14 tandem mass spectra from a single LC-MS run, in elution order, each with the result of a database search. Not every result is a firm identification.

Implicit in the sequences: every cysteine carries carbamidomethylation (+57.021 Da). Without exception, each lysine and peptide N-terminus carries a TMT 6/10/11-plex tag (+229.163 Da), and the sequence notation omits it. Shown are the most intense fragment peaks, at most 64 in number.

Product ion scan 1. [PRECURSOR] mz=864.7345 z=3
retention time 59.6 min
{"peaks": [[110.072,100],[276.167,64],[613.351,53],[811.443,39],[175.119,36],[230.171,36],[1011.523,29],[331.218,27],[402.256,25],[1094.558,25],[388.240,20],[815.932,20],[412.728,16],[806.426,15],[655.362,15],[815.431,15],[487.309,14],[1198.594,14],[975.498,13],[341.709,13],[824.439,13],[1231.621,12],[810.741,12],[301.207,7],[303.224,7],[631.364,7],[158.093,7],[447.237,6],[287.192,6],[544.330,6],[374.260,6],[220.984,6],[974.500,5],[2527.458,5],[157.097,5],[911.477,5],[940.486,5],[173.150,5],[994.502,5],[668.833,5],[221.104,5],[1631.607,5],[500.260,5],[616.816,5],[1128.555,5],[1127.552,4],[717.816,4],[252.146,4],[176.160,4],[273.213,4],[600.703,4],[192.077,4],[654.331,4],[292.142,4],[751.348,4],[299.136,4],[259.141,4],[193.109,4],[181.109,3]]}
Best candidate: ASVGS(ph)PGGSSEAHM(ox)AEPTLSTHR as its M+1 isotope
Conf.: more likely than not, 80%
Alternative assignments: ASVGSPGGS(ph)SEAHM(ox)AEPTLSTHR as its M+1 isotope - less likely, 15%
Species: Mus musculus
Peak labels, assuming the first: 110.072 is immonium H, 811.443 is y7, 175.119 is y1, 230.171 is whole tag, 1011.523 is y9, 1094.558 is y10-CH4SO, 388.240 is b2, 487.309 is b3, 1198.594 is b12-H3PO4, 1231.621 is y11-CH4SO, 301.207 is b1, 158.093 is y1-NH3, 544.330 is b4, 157.097 is int VG, 911.477 is b9-H3PO4, 940.486 is y8, 994.502 is y9-NH3, 500.260 is y4, 1128.555 is b11-H3PO4 iso1, 1127.552 is b11-H3PO4, 273.213 is a1, 299.136 is int PGGS

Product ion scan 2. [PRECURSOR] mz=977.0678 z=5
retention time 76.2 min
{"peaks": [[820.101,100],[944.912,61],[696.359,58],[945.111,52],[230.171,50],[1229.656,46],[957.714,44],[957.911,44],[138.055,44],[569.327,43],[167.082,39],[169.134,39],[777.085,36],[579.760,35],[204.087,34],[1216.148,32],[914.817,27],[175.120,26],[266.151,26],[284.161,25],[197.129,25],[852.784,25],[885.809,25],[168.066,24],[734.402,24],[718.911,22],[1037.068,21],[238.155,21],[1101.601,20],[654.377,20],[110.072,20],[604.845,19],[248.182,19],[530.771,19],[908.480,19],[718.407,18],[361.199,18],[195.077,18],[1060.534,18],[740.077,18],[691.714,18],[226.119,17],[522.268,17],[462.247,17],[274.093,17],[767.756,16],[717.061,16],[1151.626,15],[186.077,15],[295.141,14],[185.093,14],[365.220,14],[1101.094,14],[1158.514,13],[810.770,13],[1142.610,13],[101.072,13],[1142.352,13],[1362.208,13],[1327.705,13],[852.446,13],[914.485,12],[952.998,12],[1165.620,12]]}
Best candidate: KGPGSHDAVQPRPSAEQQEPVS(ph)PVVSPQQS(ph)PPTS(ph)PHTWR
Conf.: about even, 45%
Alternative assignments: KGPGSHDAVQPRPSAEQQEPVSPVVS(ph)PQQS(ph)PPTS(ph)PHTWR - less likely, 25%; KGPGSHDAVQPRPSAEQQEPVS(ph)PVVS(ph)PQQSPPTS(ph)PHTWR - less likely, 10%; KGPGSHDAVQPRPSAEQQEPVS(ph)PVVSPQQS(ph)PPT(ph)SPHTWR - less likely, 5%
Species: Mus musculus
Peak labels, assuming the first: 820.101 is b19^3, 696.359 is y5, 230.171 is whole tag, 1229.656 is b19^2, 569.327 is b7^2, 777.085 is b18^3, 579.760 is y9^2, 175.120 is y1, 266.151 is int VSP-H2O, 284.161 is int VSP, 852.784 is b20^3 iso1, 734.402 is b17^3, 718.911 is b10^2 iso1, 1037.068 is b16^2, 1101.601 is b17^2 iso1, 654.377 is b9^2, 110.072 is immonium H, 604.845 is b8^2, 530.771 is y9-H3PO4^2, 718.407 is b10^2, 361.199 is y2, 1060.534 is y9-H3PO4, 691.714 is b16^3, 462.247 is y3, 1101.094 is b17^2, 1158.514 is y9, 101.072 is immonium Q, 1362.208 is b22-H3PO4^2, 1327.705 is b21^2, 852.446 is b20^3

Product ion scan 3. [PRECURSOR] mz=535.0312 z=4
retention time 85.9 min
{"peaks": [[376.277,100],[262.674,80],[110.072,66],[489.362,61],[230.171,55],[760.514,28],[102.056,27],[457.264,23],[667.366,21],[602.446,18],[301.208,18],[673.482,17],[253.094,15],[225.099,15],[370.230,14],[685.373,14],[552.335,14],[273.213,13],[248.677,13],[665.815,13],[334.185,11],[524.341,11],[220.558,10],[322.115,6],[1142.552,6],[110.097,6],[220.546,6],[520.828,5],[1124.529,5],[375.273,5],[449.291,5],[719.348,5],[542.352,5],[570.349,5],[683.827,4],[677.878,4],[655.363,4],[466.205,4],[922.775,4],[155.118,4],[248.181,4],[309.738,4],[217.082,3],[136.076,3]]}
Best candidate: AS(ph)SLN(deam)ENVDHSALLK
Conf.: highly likely, 90%
Explained intensity: 69% | Species: Mus musculus
Peak labels: 376.277 is y1, 110.072 is immonium H, 489.362 is y2, 230.171 is whole tag, 760.514 is y5, 102.056 is immonium E, 457.264 is b3-H3PO4, 602.446 is y3, 301.208 is b1, 673.482 is y4, 253.094 is int DH, 225.099 is int HS, 370.230 is b2-H3PO4, 685.373 is b5-H3PO4, 273.213 is a1, 1142.552 is b9-H3PO4, 449.291 is y6^2, 719.348 is b12-H3PO4^2, 570.349 is b4-H3PO4, 683.827 is b11-H3PO4^2, 677.878 is y10^2, 466.205 is int NVDH

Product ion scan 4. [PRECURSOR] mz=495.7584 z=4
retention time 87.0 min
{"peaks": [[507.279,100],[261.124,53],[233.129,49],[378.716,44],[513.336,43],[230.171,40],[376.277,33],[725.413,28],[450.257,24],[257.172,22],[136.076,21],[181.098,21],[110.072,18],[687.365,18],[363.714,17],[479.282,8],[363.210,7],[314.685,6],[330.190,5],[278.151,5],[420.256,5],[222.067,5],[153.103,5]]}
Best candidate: YGGPT(ph)PPYIPN(deam)HK
Conf.: more likely than not, 70%
Peak labels: 507.279 is b3, 261.124 is int PY, 233.129 is int PY-CO, 513.336 is y2, 230.171 is whole tag, 376.277 is y1, 725.413 is y4, 450.257 is b2, 257.172 is y2^2, 136.076 is immonium Y, 110.072 is immonium H, 687.365 is b5-H3PO4, 479.282 is a3, 363.210 is y4^2, 314.685 is y3^2

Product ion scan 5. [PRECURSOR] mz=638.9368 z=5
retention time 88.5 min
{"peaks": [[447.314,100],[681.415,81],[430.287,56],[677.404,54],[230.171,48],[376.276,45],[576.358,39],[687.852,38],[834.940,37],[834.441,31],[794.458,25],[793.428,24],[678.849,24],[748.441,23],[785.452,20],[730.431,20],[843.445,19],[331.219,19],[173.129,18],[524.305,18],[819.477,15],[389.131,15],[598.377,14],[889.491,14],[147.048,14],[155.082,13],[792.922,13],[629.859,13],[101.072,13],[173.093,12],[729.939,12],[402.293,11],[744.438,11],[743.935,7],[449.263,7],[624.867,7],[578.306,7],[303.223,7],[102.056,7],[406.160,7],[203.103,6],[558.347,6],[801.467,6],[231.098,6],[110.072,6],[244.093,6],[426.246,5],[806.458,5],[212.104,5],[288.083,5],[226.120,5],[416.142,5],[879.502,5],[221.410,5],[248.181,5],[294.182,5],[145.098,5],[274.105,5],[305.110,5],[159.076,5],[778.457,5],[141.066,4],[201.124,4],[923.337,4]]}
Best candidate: TVPAT(ph)PPRTGSPLTVATGNDQAATEAK as its M+1 isotope
Conf.: about even, 60%
Alternative assignments: TVPAT(ph)PPRTGSPLTVATGN(deam)DQAATEAK - less likely, 25%; TVPATPPRTGS(ph)PLTVATGNDQAATEAK as its M+1 isotope - less likely, 5%; TVPAT(ph)PPRTGSPLTVATGNDQ(deam)AATEAK - less likely, 5%
Species: Mus musculus
Peak labels, assuming the first: 447.314 is y2, 681.415 is b5-H3PO4, 430.287 is b2, 677.404 is y4, 230.171 is whole tag, 376.276 is y1, 576.358 is y3, 687.852 is b11^2, 834.940 is b14-NH3^2, 834.441 is b14-H2O^2, 794.458 is b14-H3PO4^2, 793.428 is b13^2 iso1, 678.849 is b11-H2O^2, 748.441 is y5, 730.431 is y5-H2O, 843.445 is b14^2, 331.219 is b1, 173.129 is int TV-CO, 819.477 is y6, 598.377 is b4, 155.082 is int AT-H2O, 792.922 is b13^2, 101.072 is immonium Q, 173.093 is int AT, 402.293 is a2, 744.438 is b13-H3PO4^2 iso1, 743.935 is b13-H3PO4^2, 303.223 is a1, 102.056 is immonium E, 203.103 is int TE-CO, 558.347 is y3-H2O, 801.467 is y6-H2O, 231.098 is int TE, 244.093 is int DQ, 145.098 is int AT-CO, 159.076 is int TG, 141.066 is int TG-H2O, 201.124 is int TV

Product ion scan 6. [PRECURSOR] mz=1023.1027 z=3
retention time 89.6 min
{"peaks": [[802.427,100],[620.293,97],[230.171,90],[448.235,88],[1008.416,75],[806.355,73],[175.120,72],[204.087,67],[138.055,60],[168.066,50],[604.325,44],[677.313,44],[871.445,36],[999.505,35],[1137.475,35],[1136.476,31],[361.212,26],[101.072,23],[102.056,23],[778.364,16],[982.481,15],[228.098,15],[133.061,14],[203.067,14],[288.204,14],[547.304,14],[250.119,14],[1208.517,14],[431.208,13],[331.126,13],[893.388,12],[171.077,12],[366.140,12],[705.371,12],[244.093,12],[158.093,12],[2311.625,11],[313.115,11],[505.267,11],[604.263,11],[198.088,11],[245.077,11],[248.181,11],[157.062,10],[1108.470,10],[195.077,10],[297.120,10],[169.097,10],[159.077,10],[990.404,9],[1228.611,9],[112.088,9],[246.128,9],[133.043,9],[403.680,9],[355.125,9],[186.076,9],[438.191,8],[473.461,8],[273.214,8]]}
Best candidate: MGSDGESDQASGTSSDEVQS(ph)PTGVCLR as its M+1 isotope
Conf.: almost certain, 98%
Explained intensity: 72% | Species: Mus musculus
Peak labels: 802.427 is y7, 620.293 is b4, 230.171 is whole tag, 448.235 is y3, 1008.416 is b8, 806.355 is b6, 175.120 is y1, 604.325 is y5, 677.313 is b5, 871.445 is y8-H3PO4, 999.505 is y9-H3PO4, 1137.475 is b9 iso1, 1136.476 is b9, 361.212 is b1, 101.072 is immonium Q, 102.056 is immonium E, 778.364 is a6, 203.067 is int SD, 288.204 is y2, 547.304 is y4, 431.208 is y3-NH3, 331.126 is int SDQ, 893.388 is b7, 705.371 is y6, 244.093 is int DQ, 158.093 is y1-NH3, 313.115 is int SDQ-H2O, 505.267 is b3, 245.077 is int DE, 159.077 is int AS, 990.404 is b8-H2O, 112.088 is immonium R-NH3, 133.043 is immonium C(cam)

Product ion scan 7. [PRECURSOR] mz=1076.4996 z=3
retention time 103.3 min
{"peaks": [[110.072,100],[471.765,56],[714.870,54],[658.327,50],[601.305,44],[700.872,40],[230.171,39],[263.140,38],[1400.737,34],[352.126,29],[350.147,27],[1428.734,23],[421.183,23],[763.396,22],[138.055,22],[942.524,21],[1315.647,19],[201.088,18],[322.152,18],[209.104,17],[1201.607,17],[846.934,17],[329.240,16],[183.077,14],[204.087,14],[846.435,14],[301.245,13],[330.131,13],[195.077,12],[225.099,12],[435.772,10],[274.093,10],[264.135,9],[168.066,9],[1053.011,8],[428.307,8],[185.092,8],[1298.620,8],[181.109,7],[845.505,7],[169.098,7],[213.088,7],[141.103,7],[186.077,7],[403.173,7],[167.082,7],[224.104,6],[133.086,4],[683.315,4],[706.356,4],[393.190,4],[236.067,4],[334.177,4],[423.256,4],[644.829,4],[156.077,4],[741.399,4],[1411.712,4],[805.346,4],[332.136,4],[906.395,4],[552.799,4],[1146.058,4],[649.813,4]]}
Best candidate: VVGGREN(deam)GS(ph)DNLPPSPGSGDQTLPDHAPF
Conf.: about even, 40%
Peak labels: 110.072 is immonium H, 471.765 is b7^2, 230.171 is whole tag, 263.140 is y2, 350.147 is int PDH, 421.183 is int PDHA, 942.524 is b7, 846.934 is b15-H3PO4^2 iso1, 329.240 is b1, 846.435 is b15-H3PO4^2, 301.245 is a1, 1053.011 is b20-H3PO4^2, 428.307 is b2, 683.315 is y6, 334.177 is y3

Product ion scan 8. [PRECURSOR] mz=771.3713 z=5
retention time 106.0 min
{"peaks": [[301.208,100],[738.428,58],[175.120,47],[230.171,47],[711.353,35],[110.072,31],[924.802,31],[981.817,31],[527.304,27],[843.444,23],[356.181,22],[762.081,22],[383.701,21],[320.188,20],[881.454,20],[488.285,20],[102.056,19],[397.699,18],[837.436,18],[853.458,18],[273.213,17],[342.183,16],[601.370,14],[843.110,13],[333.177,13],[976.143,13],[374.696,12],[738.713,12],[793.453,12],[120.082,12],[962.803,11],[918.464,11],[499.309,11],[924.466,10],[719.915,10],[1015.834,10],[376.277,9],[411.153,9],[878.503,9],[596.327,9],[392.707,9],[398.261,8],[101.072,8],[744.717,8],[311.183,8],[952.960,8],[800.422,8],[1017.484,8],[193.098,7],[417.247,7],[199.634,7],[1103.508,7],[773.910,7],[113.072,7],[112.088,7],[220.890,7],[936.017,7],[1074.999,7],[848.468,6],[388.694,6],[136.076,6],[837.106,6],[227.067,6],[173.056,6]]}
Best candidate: APES(ph)DTGDEDQDQERDAVFLKDN(deam)HLAIER
Conf.: highly likely, 90%
Explained intensity: 68% | Species: Mus musculus
Peak labels: 301.208 is b1, 738.428 is y6, 175.120 is y1, 230.171 is whole tag, 711.353 is b5-H3PO4, 110.072 is immonium H, 924.802 is y21^3 iso1, 981.817 is y23^3, 527.304 is b3, 843.444 is y19^3 iso1, 762.081 is y17^3, 881.454 is y20^3, 488.285 is y4, 102.056 is immonium E, 853.458 is y7, 273.213 is a1, 601.370 is y5, 843.110 is y19^3, 793.453 is y11^2, 120.082 is immonium F, 962.803 is y22^3, 499.309 is a3, 924.466 is y21^3, 719.915 is y10^2, 878.503 is y13^2, 596.327 is b4-H3PO4, 398.261 is b2, 101.072 is immonium Q, 800.422 is y18^3, 417.247 is y3, 112.088 is immonium R-NH3, 936.017 is y14^2, 173.056 is int GD

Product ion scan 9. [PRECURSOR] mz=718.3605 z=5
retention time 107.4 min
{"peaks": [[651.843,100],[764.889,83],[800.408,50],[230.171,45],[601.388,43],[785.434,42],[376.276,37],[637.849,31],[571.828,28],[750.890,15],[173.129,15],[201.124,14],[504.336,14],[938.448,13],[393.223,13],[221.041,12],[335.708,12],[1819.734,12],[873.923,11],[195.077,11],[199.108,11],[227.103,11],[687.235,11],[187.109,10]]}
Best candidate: EAPKEECPEAM(ox)EVETSVISIDS(ph)PQK as its M+1 isotope
Conf.: highly likely, 90%
Explained intensity: 86%
Peak labels: 651.843 is b7^2, 764.889 is b9^2, 800.408 is b10^2, 230.171 is whole tag, 601.388 is y3, 785.434 is y5-H3PO4, 376.276 is y1, 571.828 is b6^2, 173.129 is int IS-CO, 201.124 is int IS, 504.336 is y2, 938.448 is b12^2, 393.223 is y5-H3PO4^2, 335.708 is y4-H3PO4^2, 873.923 is b11^2, 199.108 is int PE-CO, 227.103 is int PE, 187.109 is int SV

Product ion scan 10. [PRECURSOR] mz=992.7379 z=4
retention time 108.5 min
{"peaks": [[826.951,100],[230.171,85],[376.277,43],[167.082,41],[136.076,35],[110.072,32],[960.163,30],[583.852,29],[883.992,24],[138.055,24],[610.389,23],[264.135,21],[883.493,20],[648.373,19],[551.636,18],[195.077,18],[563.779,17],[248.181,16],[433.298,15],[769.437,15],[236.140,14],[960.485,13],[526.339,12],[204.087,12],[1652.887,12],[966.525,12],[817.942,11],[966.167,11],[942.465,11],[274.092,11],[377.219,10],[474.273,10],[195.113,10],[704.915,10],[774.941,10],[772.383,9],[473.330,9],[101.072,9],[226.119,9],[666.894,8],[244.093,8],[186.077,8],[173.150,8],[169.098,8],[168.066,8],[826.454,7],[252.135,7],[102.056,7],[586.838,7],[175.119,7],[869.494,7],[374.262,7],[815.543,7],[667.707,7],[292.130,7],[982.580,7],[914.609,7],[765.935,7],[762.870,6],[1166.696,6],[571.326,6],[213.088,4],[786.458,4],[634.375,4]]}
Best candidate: VKEVHDELEDLPS(ph)PPPPLS(ph)PPPTTS(ph)PHK
Conf.: more likely than not, 65%
Alternative assignments: VKEVHDELEDLPS(ph)PPPPLS(ph)PPPT(ph)TSPHK - less likely, 10%; VKEVHDELEDLPS(ph)PPPPLS(ph)PPPTT(ph)SPHK - less likely, 10%
Species: Mus musculus
Peak labels, assuming the first: 826.951 is b10^2, 230.171 is whole tag, 376.277 is y1, 110.072 is immonium H, 583.852 is b6^2, 883.992 is b11^2 iso1, 610.389 is y3, 883.493 is b11^2, 648.373 is b7^2, 551.636 is b10^3, 769.437 is b9^2, 526.339 is b5^2, 1652.887 is b10, 966.525 is b13-H3PO4^2, 817.942 is b10-H2O^2, 704.915 is b8^2, 102.056 is immonium E, 586.838 is y9-H3PO4^2, 815.543 is b3, 914.609 is b4, 1166.696 is b6

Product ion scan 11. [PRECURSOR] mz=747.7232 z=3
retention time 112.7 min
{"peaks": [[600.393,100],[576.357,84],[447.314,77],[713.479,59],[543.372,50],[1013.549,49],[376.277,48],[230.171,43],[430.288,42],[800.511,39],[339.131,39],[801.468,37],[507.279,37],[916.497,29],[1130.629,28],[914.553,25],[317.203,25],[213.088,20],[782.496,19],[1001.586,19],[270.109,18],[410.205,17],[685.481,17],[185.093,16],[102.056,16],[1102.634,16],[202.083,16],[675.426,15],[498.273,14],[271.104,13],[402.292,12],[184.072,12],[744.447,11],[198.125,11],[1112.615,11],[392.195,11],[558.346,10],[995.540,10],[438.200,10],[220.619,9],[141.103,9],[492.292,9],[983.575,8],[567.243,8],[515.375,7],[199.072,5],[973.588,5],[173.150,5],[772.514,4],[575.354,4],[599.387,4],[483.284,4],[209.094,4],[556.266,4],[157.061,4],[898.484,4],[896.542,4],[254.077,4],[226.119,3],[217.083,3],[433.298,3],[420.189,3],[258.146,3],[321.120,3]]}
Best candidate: SLLGLSNSEPN(deam)GS(ph)VEAK
Conf.: highly likely, 90%
Explained intensity: 84% | Species: Mus musculus
Peak labels: 600.393 is b4, 576.357 is y3, 447.314 is y2, 713.479 is b5, 543.372 is b3, 1013.549 is y8-H3PO4, 376.277 is y1, 230.171 is whole tag, 430.288 is b2, 800.511 is b6, 801.468 is y6-H3PO4, 507.279 is y8-H3PO4^2, 916.497 is y7-H3PO4, 1130.629 is b9, 914.553 is b7, 317.203 is b1, 213.088 is int PN(deam), 782.496 is b6-H2O, 1001.586 is b8, 270.109 is int PN(deam)G, 685.481 is a5, 185.093 is int PN(deam)-CO, 102.056 is immonium E, 1102.634 is a9, 202.083 is int SN, 675.426 is y4, 402.292 is a2, 184.072 is int SN-H2O, 744.447 is y5-H3PO4, 1112.615 is b9-H2O, 558.346 is y3-H2O, 983.575 is b8-H2O, 515.375 is a3, 199.072 is int SE-H2O, 973.588 is a8, 772.514 is a6, 556.266 is y8^2, 896.542 is b7-H2O, 217.083 is int SE, 258.146 is int GLS

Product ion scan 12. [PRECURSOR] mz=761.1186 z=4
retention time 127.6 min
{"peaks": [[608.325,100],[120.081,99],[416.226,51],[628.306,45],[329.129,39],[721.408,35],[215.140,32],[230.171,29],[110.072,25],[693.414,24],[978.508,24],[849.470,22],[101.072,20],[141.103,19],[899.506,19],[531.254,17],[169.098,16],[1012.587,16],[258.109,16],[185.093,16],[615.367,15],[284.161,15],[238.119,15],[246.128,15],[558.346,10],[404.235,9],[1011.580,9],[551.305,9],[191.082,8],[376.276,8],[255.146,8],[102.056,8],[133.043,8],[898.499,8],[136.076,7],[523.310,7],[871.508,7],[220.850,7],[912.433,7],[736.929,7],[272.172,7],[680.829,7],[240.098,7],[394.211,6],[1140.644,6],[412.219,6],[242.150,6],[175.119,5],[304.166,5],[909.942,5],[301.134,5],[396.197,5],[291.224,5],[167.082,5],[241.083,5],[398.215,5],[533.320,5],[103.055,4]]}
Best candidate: SSFGIQEFPACIQAS(ph)PVHFPN(deam)GSPR as its M+1 isotope
Conf.: highly likely, 90%
Explained intensity: 72% | Species: Mus musculus
Peak labels: 608.325 is b4, 120.081 is immonium F, 416.226 is y4, 628.306 is y6, 329.129 is int PAC, 721.408 is b5, 230.171 is whole tag, 110.072 is immonium H, 693.414 is a5, 978.508 is b7, 849.470 is b6, 101.072 is immonium Q, 141.103 is int PA-CO, 531.254 is y5, 169.098 is int PA, 258.109 is int QE, 185.093 is int SP, 404.235 is b2, 551.305 is b3, 255.146 is y2-NH3, 102.056 is immonium E, 133.043 is immonium C(cam), 523.310 is a3, 912.433 is y8, 272.172 is y2, 240.098 is int QE-H2O, 242.150 is int IQ, 175.119 is y1, 167.082 is int SP-H2O, 398.215 is y4-H2O

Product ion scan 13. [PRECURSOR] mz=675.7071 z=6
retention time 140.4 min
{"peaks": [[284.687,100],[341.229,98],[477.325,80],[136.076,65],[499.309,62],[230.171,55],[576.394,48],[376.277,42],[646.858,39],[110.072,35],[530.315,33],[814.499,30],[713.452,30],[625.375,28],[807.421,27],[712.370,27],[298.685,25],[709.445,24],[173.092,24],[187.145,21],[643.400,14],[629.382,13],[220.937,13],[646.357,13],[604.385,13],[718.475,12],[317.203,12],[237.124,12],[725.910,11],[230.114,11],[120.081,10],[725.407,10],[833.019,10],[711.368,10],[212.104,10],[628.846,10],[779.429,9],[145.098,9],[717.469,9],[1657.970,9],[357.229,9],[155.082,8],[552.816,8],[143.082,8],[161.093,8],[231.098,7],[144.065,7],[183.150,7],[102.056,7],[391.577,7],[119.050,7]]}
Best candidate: SLS(ph)PIIGKDVLTSTYGATAETLSTSTTTHVTK as its M+1 isotope
Conf.: highly likely, 90%
Explained intensity: 62% | Species: Mus musculus
Peak labels: 477.325 is y2, 136.076 is immonium Y, 499.309 is b3-H3PO4, 230.171 is whole tag, 576.394 is y3, 376.277 is y1, 646.858 is y10^2 iso1, 110.072 is immonium H, 530.315 is int GKD, 814.499 is y5, 713.452 is y4, 807.421 is b5, 709.445 is b5-H3PO4, 173.092 is int AT, 643.400 is int IGKD, 629.382 is int GKDV, 646.357 is y10^2, 317.203 is b1, 725.910 is b9^2 iso1, 230.114 is int GAT, 725.407 is b9^2, 833.019 is b12-H3PO4^2, 212.104 is int GAT-H2O, 779.429 is a5, 145.098 is int AT-CO, 357.229 is y4^2, 155.082 is int AT-H2O, 231.098 is int ET, 102.056 is immonium E

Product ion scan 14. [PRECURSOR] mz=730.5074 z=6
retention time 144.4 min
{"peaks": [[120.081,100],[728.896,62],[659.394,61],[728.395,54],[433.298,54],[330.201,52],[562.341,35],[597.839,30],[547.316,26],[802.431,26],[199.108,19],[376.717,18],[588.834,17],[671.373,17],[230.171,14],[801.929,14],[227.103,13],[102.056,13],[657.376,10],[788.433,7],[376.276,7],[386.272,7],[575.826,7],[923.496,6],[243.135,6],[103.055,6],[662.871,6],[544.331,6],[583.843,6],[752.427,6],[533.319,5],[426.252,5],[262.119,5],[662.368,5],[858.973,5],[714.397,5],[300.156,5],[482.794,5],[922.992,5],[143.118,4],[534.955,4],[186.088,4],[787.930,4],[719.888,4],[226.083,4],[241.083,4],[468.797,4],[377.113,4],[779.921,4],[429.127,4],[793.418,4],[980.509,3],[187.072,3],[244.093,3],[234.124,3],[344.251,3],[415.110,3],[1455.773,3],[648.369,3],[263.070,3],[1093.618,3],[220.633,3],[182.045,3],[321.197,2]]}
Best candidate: RPPGDVLETFNFLENADDS(ph)DEEENDM(ox)IEGIPEGK as its M+2 isotope
Conf.: about even, 45%
Alternative assignments: RPPGDVLETFNFLEN(deam)ADDS(ph)DEEENDM(ox)IEGIPEGK as its M+1 isotope - less likely, 35%; RPPGDVLETFNFLENADDS(ph)DEEEN(deam)DM(ox)IEGIPEGK as its M+1 isotope - less likely, 10%
Species: Mus musculus
Peak labels, assuming the first: 120.081 is immonium F, 728.896 is b11^2 iso1, 659.394 is y4, 728.395 is b11^2, 433.298 is y2, 330.201 is y4^2, 562.341 is y3, 597.839 is b9^2, 547.316 is b8^2, 802.431 is b12^2 iso1, 199.108 is int PE-CO, 376.717 is b5^2, 588.834 is b9-H2O^2, 671.373 is b10^2, 230.171 is whole tag, 801.929 is b12^2, 227.103 is int PE, 102.056 is immonium E, 376.276 is y1, 386.272 is b1, 923.496 is b14^2 iso1, 243.135 is int LE, 662.871 is b10-H2O^2 iso1, 544.331 is y3-H2O, 752.427 is b5, 426.252 is b6^2, 262.119 is int FN, 662.368 is b10-H2O^2, 300.156 is int IEG, 482.794 is b7^2, 922.992 is b14^2, 186.088 is int NA, 719.888 is b11-NH3^2, 226.083 is int EN-H2O, 377.113 is int NDM(ox), 793.418 is b12-NH3^2, 187.072 is int AD, 244.093 is int EN, 234.124 is int FN-CO, 1455.773 is b11, 263.070 is int DM(ox), 1093.618 is b8, 321.197 is y4-H2O^2

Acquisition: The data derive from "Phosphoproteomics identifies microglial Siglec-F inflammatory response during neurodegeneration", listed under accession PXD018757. The origin of the sample is Mus musculus. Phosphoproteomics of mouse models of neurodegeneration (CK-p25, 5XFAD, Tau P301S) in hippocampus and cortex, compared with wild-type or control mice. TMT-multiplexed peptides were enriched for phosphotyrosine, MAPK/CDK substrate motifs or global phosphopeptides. Sample conditions: method: TMT labelled, phosphopeptide enrichment, LC-MS/MS. Digestion enzyme: trypsin. Fragmentation = HCD.